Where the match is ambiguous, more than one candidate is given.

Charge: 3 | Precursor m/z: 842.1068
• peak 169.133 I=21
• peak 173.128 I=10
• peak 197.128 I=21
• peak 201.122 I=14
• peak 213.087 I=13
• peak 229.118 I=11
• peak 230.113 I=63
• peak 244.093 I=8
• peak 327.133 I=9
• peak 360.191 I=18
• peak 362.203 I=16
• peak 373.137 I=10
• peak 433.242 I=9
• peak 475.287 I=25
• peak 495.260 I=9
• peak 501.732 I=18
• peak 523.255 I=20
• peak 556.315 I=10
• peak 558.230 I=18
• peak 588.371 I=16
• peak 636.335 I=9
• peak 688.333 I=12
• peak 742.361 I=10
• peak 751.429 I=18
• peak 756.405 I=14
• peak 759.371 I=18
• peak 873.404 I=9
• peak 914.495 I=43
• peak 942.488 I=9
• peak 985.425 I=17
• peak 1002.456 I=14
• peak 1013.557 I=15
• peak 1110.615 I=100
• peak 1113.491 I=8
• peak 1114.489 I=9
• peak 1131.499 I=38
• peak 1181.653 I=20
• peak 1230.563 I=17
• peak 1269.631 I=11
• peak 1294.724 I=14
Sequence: no confident match
Precursor neutral mass: 2523.299 Da

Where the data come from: Digestion protease: trypsin. The instrument in this experiment was Orbitrap Fusion Lumos.